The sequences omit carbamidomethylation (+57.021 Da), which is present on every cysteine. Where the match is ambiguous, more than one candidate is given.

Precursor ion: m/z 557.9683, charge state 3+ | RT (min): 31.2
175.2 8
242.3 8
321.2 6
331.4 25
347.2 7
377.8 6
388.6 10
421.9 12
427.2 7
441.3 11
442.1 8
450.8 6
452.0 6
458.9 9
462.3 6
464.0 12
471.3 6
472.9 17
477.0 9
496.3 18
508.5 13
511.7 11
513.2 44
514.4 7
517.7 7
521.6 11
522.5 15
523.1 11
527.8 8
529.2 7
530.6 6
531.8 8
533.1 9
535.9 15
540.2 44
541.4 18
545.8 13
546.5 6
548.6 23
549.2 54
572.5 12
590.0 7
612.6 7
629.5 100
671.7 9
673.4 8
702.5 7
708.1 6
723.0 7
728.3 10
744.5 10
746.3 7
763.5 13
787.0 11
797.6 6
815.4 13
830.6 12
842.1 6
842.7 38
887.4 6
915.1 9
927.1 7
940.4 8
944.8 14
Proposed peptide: EKVN(+0.98)GTTVNVGIQPSK
Posterior probability: 98%
Modified residues: deamidation on N4
Theoretical neutral mass: 1670.8839 Da
Intensity explained: 30%
Bond coverage: 6 of 15
Taxon: Arabidopsis thaliana
Observed mass: 1670.883 Da
Fragment assignments: y3 = 331.4 | y5 = 572.5 | y6 = 629.5 | y8 = 842.7 | y8^2 = 421.9 | y14^2 = 708.1 | b8 = 830.6 | b9 = 944.8 | b9^2 = 472.9 | b13^2 = 671.7 | b9-18^2 = 464.0

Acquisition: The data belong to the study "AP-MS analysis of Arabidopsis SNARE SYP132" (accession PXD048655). Organism: Arabidopsis thaliana. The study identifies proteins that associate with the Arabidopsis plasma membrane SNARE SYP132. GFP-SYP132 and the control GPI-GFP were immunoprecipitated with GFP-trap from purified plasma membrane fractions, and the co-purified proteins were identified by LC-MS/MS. Recorded for this sample: material: plasma membrane fraction, GFP-trap co-immunoprecipitate. Protein digestion was performed with trypsin. Mass spectrometer: LTQ Orbitrap Elite. Fragmentation method: CID. Fragment tolerance: 0.5 m/z.